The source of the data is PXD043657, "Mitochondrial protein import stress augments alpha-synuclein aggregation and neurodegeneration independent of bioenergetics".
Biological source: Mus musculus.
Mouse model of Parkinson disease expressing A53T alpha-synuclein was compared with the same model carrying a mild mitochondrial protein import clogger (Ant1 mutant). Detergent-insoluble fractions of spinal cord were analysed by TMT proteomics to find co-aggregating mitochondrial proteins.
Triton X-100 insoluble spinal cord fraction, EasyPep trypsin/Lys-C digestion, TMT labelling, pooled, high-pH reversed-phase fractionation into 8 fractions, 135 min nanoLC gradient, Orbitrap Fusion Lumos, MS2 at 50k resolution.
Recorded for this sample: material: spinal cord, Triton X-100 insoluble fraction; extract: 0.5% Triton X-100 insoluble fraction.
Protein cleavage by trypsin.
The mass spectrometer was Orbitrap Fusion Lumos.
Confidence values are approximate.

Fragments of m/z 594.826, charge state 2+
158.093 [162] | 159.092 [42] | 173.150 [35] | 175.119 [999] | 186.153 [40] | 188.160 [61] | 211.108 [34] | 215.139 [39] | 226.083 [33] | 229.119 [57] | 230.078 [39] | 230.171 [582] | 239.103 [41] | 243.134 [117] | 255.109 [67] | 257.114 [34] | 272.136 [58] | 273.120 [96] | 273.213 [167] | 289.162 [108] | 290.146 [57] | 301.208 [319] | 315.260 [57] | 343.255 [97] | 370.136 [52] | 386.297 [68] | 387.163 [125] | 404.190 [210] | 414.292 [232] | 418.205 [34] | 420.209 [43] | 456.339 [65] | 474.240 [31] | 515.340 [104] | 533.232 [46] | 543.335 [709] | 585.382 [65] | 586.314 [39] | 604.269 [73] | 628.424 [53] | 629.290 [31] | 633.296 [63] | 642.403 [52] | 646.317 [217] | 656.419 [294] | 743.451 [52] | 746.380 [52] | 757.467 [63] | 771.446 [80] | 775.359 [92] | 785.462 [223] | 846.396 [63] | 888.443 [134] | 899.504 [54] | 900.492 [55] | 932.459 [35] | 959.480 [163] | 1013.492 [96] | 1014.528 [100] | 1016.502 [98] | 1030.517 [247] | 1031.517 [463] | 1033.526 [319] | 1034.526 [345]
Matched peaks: 175.119 = y1, 290.146 = y2, 404.190 = y3, 533.232 = y4, 646.317 = y5, 775.359 = y6, 888.443 = y7, 301.208 = b1, 414.292 = b2, 543.335 = b3, 656.419 = b4, 785.462 = b5, 899.504 = b6, 1014.528 = b7, 158.093 = y1-NH3, 272.136 = y2-H2O, 273.120 = y2-NH3, 387.163 = y3-NH3, 629.290 = y5-NH3, 273.213 = a1, 386.297 = a2, 515.340 = a3, 628.424 = a4, 757.467 = a5, 586.314 = precursor-NH3++, 215.139 = internal-LE-CO, 230.078 = internal-ND, 243.134 = internal-LE, 230.171 = intact tag
Match: (+229.16)-ALELENDR
Confidence: 0.99
Molecular formula: C47[13C]4H86N13[15N]O18
Monoisotopic mass: 1187.6349 Da
Explained intensity: 63%
Bonds covered: 7 of 7
Protein: Lamin-B2 (Lmnb2, P21619)
Measured neutral mass: 1187.637 Da
Order not shown by the fragments: none
Another precursor seems to contribute: (+229.16)-LLEGEENR [z=2] - 289.162 = y2, 418.205 = y3, 456.339 = b2, 585.382 = b3, 604.269 = y5, 642.403 = b4, 771.446 = b5, 846.396 = y7, 900.492 = b6